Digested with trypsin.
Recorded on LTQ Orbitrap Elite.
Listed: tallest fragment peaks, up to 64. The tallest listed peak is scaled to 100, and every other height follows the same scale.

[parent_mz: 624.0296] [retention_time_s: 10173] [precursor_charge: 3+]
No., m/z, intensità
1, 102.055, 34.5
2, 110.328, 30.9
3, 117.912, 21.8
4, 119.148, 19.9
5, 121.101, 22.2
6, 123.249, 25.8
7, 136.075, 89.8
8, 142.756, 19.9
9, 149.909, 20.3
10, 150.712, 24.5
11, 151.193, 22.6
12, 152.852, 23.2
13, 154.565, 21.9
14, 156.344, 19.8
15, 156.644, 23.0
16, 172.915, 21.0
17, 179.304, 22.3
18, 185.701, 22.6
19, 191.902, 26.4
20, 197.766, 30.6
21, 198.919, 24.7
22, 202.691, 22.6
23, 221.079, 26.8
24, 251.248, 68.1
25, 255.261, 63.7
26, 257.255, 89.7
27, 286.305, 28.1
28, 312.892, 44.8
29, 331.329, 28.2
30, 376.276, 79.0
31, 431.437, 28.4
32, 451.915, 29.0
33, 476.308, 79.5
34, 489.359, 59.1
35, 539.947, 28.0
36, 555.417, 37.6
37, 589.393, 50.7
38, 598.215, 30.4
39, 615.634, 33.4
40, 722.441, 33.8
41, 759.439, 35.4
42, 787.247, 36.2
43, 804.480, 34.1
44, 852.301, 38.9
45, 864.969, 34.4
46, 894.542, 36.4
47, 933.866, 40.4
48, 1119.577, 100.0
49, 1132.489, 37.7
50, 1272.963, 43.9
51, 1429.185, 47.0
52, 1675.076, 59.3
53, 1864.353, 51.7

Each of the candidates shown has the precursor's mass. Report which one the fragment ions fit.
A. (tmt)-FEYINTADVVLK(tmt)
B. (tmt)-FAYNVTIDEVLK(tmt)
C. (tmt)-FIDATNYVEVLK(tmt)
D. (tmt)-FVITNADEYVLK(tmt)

Answer: D
Matched b and y ions per candidate: 2 for A, 2 for B, 2 for C and 6 for D.

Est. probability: 99%
Matched peaks:
| m/z | ion |
|---|---|
| 1119.577 | b8 |
| 136.075 | immonium Y |
| 476.308 | b2 |
| 376.276 | y1 |
| 489.359 | y2 |
| 589.393 | b3 |
| 102.055 | immonium E |
| 804.480 | b5 |